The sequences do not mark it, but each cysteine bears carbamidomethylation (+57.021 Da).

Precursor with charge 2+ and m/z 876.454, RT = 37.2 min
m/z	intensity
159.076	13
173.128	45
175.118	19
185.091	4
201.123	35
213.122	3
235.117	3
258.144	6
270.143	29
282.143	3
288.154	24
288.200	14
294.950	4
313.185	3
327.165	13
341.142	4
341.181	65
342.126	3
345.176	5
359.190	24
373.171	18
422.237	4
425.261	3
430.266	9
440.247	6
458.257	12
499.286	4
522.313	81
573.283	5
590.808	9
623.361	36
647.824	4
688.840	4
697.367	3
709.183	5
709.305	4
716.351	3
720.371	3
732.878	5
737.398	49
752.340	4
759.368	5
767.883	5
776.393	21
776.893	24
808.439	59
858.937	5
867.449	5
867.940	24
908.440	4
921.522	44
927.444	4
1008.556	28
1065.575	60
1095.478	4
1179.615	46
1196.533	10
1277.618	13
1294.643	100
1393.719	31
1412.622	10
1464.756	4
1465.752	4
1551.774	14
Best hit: SISAVDNGSLANTPHLR
Estimated probability: 0.99
Modified residues: none | Formula: C73H122N24O26 | Explained intensity: 90% | Backbone bonds with an ion: 15 of 16 | Neutral mass: 1750.893 Da
Fragment matches:
m/z 175.12: y1
m/z 288.20: y2
m/z 425.26: y3
m/z 522.31: y4
m/z 623.36: y5
m/z 737.40: y6
m/z 808.44: y7
m/z 921.52: y8
m/z 1008.56: y9
m/z 1065.58: y10
m/z 1179.62: y11
m/z 1294.64: y12
m/z 647.82: y12^2+
m/z 1393.72: y13
m/z 697.37: y13^2+
m/z 1464.76: y14
m/z 732.88: y14^2+
m/z 1551.77: y15
m/z 776.39: y15^2+
m/z 201.12: b2
m/z 288.15: b3
m/z 359.19: b4
m/z 458.26: b5
m/z 573.28: b6
m/z 720.37: y6-17
m/z 1277.62: y12-17
m/z 688.84: y13-17^2+
m/z 767.88: y15-17^2+
m/z 270.14: b3-18
m/z 341.18: b4-18
m/z 440.25: b5-18
m/z 927.44: b10-17
m/z 173.13: a2
m/z 430.27: a5
m/z 867.45: precursor-18^2+
m/z 867.94: precursor-17^2+
m/z 159.08: internal SA
m/z 235.12: internal PH
m/z 258.14: internal SAV
m/z 373.17: internal SAVD
m/z 776.89: y15^2+ 13C
m/z 1465.75: y14 13C

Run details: Origin (species): Homo sapiens. Dissociation method: HCD.